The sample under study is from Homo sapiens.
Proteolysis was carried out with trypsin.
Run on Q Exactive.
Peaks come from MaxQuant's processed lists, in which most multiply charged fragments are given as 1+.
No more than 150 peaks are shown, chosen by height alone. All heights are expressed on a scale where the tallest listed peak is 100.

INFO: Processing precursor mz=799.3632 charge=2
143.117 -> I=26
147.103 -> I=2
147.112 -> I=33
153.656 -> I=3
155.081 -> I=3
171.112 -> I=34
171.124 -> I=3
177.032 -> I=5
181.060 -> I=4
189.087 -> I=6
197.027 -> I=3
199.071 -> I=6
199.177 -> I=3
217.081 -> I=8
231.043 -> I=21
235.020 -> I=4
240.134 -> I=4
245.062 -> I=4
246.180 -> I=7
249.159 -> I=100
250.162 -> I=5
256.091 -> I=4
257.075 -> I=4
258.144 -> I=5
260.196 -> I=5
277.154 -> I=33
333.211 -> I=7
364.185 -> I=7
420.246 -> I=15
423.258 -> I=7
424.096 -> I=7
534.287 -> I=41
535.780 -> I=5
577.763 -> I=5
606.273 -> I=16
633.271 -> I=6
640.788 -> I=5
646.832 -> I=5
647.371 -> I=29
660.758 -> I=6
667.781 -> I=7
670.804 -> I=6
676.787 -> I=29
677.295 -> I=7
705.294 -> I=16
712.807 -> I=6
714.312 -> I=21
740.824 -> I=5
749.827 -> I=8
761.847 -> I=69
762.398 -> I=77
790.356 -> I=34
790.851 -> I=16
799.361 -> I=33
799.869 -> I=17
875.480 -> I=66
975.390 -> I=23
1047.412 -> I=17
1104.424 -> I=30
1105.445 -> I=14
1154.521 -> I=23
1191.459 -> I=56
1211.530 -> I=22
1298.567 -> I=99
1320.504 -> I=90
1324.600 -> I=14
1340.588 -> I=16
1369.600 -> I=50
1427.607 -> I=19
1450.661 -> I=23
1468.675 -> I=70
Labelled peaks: 143.117 (a2) | 147.112 (y1) | 171.112 (b2) | 240.134 (b3-H2O) | 246.180 (y2) | 258.144 (b3) | 333.211 (y3) | 420.246 (y4) | 534.287 (y5) | 633.271 (y9-H2O^2) | 647.371 (y6) | 705.294 (y11-H2O^2) | 714.312 (y11^2) | 740.824 (y12-H2O^2) | 749.827 (y12^2) | 762.398 (y7) | 790.356 (prec-H2O^2) | 790.851 (prec-H2O^2+i) | 799.361 (prec^2) | 799.869 (prec^2+i) | 875.480 (y8) | 1340.588 (y10) | 1427.607 (y11)
Sequence: VASGC(+305.07)LDINSSVK, probable
Chemical formula: C63H108N18O26S2 | Calculated mass: 1596.7124 Da | Mass error: -0.3 ppm | Explained intensity: 36% | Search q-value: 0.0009 | Source protein: Propionyl-CoA carboxylase beta chain, mitochondrial (PCCB, P05166) | Species: Homo sapiens | Order not fixed by the main ion series: G4-C5